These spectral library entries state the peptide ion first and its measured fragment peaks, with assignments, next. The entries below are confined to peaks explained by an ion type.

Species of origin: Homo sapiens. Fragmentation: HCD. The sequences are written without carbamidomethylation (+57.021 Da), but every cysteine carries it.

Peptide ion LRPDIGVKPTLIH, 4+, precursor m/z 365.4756
708.440,"8" "y6"
580.344,"46" "y5"
562.336,"4" "y5-H2O"
482.271,"100" "b4"
432.771,"12" "y8^2+"
425.274,"12" "int PTLI"
424.252,"2" "y8-NH3^2+"
383.189,"2" "int PDIG"
382.246,"7" "y3"
369.188,"10" "int RPD"
354.723,"11" "y6^2+"
346.212,"2" "y6-NH3^2+"
312.191,"18" "int PTL"
294.181,"14" "int PTL-H2O"
290.676,"4" "y5^2+"
286.137,"2" "int DIG"
270.193,"23" "b2"
269.160,"12" "y2"
253.165,"65" "b2-NH3"
251.150,"2" "y2-H2O"
241.641,"2" "b4^2+"
229.119,"2" "int DI"
228.171,"2" "int VK"
226.153,"2" "int KP"
213.087,"15" "int PD"
201.123,"3" "int DI-CO"
199.108,"6" "int PT"
185.091,"1" "int PD-CO"
181.097,"6" "int PT-H2O"
175.119,"7" "b3-H2O^2+"
171.113,"2" "int IG"
156.077,"62" "y1"
143.117,"1" "int IG-CO"
138.066,"2" "y1-H2O"
112.086,"1" "immonium R-NH3"
110.072,"25" "immonium H"
Match confidence: confident

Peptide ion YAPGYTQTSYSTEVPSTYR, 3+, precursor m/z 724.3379
1289.608,"1" "y11"
1202.568,"3" "y10"
1039.507,"9" "y9"
969.435,"3" "b9"
952.472,"8" "y8"
951.422,"3" "b9-H2O"
882.397,"1" "b8"
864.382,"1" "b8-H2O"
851.426,"10" "y7"
833.416,"1" "y7-H2O"
781.355,"2" "b7"
722.385,"20" "y6"
653.294,"1" "b6"
648.301,"3" "int PGYTQT"
623.316,"100" "y5"
606.292,"6" "y5-NH3"
605.307,"4" "y5-H2O"
552.245,"4" "b5"
547.252,"5" "int PGYTQ"
526.264,"9" "y4"
524.252,"2" "a5"
449.205,"1" "int PSTY"
439.231,"3" "y3"
419.193,"3" "int PGYT"
338.183,"1" "y2"
321.157,"2" "y2-NH3"
318.147,"4" "int PGY"
312.161,"16" "y5^2+"
251.103,"2" "int SY"
235.108,"5" "b2"
231.098,"4" "int TE"
230.114,"2" "int TQ"
223.108,"2" "int SY-CO"
213.087,"2" "int TE-H2O"
207.113,"10" "a2"
189.087,"1" "int TS"
185.092,"1" "int PS"
175.119,"4" "y1"
171.077,"3" "int TS-H2O"
155.082,"3" "int PG"
136.076,"27" "immonium Y"
Match confidence: confident

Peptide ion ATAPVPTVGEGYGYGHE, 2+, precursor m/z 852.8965
1461.660,"8" "y14"
1265.542,"100" "y12"
1247.539,"9" "y12-H2O"
1168.493,"10" "y11"
1067.441,"12" "y10"
968.372,"29" "y9"
911.353,"4" "y8"
782.303,"21" "y7"
766.852,"5" "y15^2+"
731.332,"8" "y14^2+"
633.274,"69" "y12^2+"
624.271,"8" "y12-H2O^2+"
562.223,"15" "y5"
505.202,"3" "y4"
440.248,"10" "b5"
422.238,"11" "b5-H2O"
412.256,"11" "a5"
395.229,"3" "int PVPT"
369.213,"3" "int TAPV"
342.140,"4" "y3"
341.182,"15" "b4"
298.175,"9" "int VPT"
285.118,"4" "y2"
280.166,"9" "int VPT-H2O"
270.144,"2" "int TAP"
268.166,"16" "int APV"
226.119,"17" "b3-H2O"
199.108,"3" "int PT"
197.128,"20" "int PV"
195.086,"2" "int GH"
181.097,"5" "int PT-H2O"
173.092,"2" "b2"
171.112,"2" "int PT-CO"
169.133,"40" "int PV-CO"
169.097,"10" "int AP"
155.082,"17" "b2-H2O"
141.102,"3" "int AP-CO"
110.071,"2" "immonium H"
Match confidence: confident

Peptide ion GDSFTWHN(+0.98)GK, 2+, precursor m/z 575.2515
977.440,"12" "y8"
946.364,"6" "b8"
890.412,"17" "y7"
872.402,"5" "y7-H2O"
831.342,"6" "b7"
743.347,"70" "y6"
725.337,"13" "y6-H2O"
676.271,"5" "b6-H2O"
642.299,"40" "y5"
566.247,"11" "p-H2O^2+"
540.219,"12" "int TWHN(+0.98)"
508.208,"19" "b5"
490.191,"7" "b5-H2O"
489.227,"20" "y8^2+"
480.223,"16" "y8-H2O^2+"
456.220,"80" "y4"
445.710,"13" "y7^2+"
438.209,"31" "y4-H2O"
425.193,"16" "int TWH"
389.143,"6" "b4-H2O"
372.177,"8" "y6^2+"
324.146,"11" "int WH"
319.161,"100" "y3"
310.114,"12" "int HN(+0.98)G"
260.087,"24" "b3"
253.093,"21" "int HN(+0.98)"
249.123,"5" "int FT"
242.077,"12" "b3-H2O"
235.107,"12" "int SF"
221.128,"5" "int FT-CO"
207.113,"46" "int SF-CO"
204.134,"87" "y2"
203.066,"5" "int DS"
187.108,"6" "y2-NH3"
186.124,"12" "y2-H2O"
173.056,"23" "b2"
159.092,"8" "immonium W"
147.113,"16" "y1"
145.061,"7" "a2"
130.086,"15" "y1-NH3"
129.102,"30" "y1-H2O"
120.081,"97" "immonium F"
110.071,"56" "immonium H"
Match confidence: confident

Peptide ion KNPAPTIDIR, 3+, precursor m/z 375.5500
767.442,"3" "y7-H2O"
714.414,"7" "y6"
696.404,"22" "y6-H2O"
617.361,"9" "y5"
609.336,"5" "b6"
599.351,"3" "y5-H2O"
591.324,"6" "b6-H2O"
516.314,"11" "y4"
411.235,"23" "b4"
403.229,"28" "y3"
394.209,"15" "b4-NH3"
386.204,"2" "y3-NH3"
369.884,"2" "p-H2O^3+ isotope"
369.549,"2" "p-H2O^3+"
357.711,"2" "y6^2+"
348.705,"3" "y6-H2O^2+"
340.198,"9" "b3"
323.171,"10" "b3-NH3"
288.203,"100" "y2"
283.142,"4" "int NPA"
271.177,"7" "y2-NH3"
243.145,"7" "b2"
226.119,"9" "b2-NH3"
212.103,"9" "int NP"
199.107,"2" "int PT"
181.097,"3" "int PT-H2O"
175.119,"27" "y1"
171.112,"6" "int PT-CO"
169.097,"3" "int PA"
158.092,"5" "y1-NH3"
141.102,"4" "int PA-CO"
Match confidence: confident